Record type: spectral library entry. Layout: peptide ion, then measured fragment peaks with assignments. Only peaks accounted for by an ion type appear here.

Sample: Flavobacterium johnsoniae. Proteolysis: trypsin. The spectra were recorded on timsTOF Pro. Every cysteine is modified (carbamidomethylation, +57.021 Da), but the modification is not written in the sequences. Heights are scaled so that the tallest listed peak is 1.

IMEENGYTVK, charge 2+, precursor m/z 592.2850
217.138(0.23)(a2+)  510.290(0.29)(y4+)  567.320(0.21)(y5+)  810.396(0.23)(y7+)  921.418(0.19)(y8-H2O+)
939.444(1.00)(y8+)  1070.481(0.28)(y9+)
Confidence: 99%

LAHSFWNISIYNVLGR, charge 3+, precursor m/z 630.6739
278.111(0.02)(int. YN)  345.226(0.05)(y3+)  377.182(0.03)(int. YNV)  409.216(0.04)(b4+)  428.710(0.05)(b7++)
444.290(0.08)(y4+)  485.244(0.04)(b8++)  519.763(0.21)(b9-H2O++)  538.275(0.02)(b5-H2O+)  558.333(0.40)(y5+)
704.370(0.04)(y6-NH3+)  721.399(1.00)(y6+)  723.860(0.05)(b12++)  764.886(0.06)(b13-NH3++)  828.411(0.04)(a7+)
834.481(0.21)(y7+)  838.400(0.03)(b7-H2O+)  839.381(0.17)(b7-NH3+)  856.410(0.79)(b7+)  921.519(0.51)(y8+)
969.494(0.19)(b8+)  1038.516(0.86)(b9-H2O+)  1056.524(0.18)(b9+)  1151.585(0.03)(b10-H2O+)  1545.791(0.24)(b13+)
Confidence: 99%

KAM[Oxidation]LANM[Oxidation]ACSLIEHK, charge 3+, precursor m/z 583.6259
388.185(0.35)(b7-NH3++)  395.207(0.52)(y3-H2O+)  396.692(0.37)(b7++)  403.203(0.22)(int. AM[Oxidation]LA)  413.218(0.37)(y3+)
432.210(0.74)(b8++)  460.257(0.15)(b4+)  526.300(0.32)(y4+)  552.762(0.34)(y9++)  562.289(1.00)(parent-CH4SO+++)
639.375(0.63)(y5+)  645.330(0.64)(b6+)  708.400(0.55)(y6-H2O+)  726.405(0.39)(y6+)  792.377(0.34)(b7+)
863.407(0.19)(b8+)  868.430(0.14)(y7-H2O+)  886.453(1.00)(y7+)  939.459(0.30)(y8-H2O+)  957.483(0.18)(y8+)
Confidence: 90%

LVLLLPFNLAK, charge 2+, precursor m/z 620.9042
213.157(0.03)(b2+)  326.246(0.15)(b3+)  359.173(0.08)(int. PFN)  411.332(0.11)(a4+)  439.325(0.27)(b4+)
472.258(0.04)(int. LPFN)  543.288(0.07)(int. PFNLA)  552.408(0.02)(b5+)  592.344(0.03)(y5+)  672.382(0.03)(y6-NH3+)
689.399(1.00)(y6+)  785.466(0.02)(y7-NH3+)  802.481(0.26)(y7+)  915.554(0.27)(y8+)  1028.652(0.32)(y9+)
Confidence: 99%